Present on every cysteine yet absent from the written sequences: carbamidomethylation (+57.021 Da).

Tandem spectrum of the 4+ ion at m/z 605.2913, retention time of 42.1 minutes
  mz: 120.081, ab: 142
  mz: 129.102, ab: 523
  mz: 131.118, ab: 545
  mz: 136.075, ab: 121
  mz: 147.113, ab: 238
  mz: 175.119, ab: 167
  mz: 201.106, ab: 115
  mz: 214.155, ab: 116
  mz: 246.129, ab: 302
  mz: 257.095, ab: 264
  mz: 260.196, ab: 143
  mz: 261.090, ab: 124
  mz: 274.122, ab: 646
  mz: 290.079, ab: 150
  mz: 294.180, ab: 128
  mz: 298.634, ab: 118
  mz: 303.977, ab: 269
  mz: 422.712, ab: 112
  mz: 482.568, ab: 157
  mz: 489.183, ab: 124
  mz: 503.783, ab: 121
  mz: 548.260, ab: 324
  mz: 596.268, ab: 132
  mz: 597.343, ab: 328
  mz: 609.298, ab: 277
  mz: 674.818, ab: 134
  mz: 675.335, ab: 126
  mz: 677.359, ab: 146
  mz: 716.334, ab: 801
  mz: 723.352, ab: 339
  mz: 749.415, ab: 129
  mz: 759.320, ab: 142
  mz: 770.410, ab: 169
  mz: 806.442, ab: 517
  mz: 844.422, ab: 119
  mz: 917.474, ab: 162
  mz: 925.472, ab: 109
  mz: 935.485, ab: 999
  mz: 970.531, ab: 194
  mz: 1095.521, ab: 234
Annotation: [(175.12, "y1 +R"), (716.33, "y7"), (844.42, "y8 +K"), (422.71, "y8²⁺"), (609.30, "y11²⁺ +MEL"), (674.82, "y12²⁺ +M"), (723.35, "y13²⁺ +P"), (482.57, "y13³⁺"), (274.12, "b2 +IC"), (596.27, "b5 +ANH"), (298.63, "b5²⁺"), (759.32, "b6 +Y"), (246.13, "a2"), (489.18, "internal PMME"), (136.08, "Imm-Y")]
Ranked matches:
- ICANHYITPMMELKPNAGSDR, 90%
Chemical formula: C102H164N30O32S3
Calculated mass: 2417.1290 Da
Share of listed intensity explained: 37%
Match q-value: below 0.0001
Source protein: Ran-specific GTPase-activating protein (RANBP1, P43487)
Residues: 98-118
Organism: Homo sapiens

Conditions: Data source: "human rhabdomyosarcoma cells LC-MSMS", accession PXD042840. The sample was taken from Homo sapiens. Sample details: strain: RD cell line; EV-A71 strain H; material: cells; medium: DMEM with 2% FBS; treatment: EV-A71 infection + vehicle (PBS); dose: MOI 0.01; time: 24 h. Digestion enzyme: trypsin. Setup: Q Exactive HF, HCD.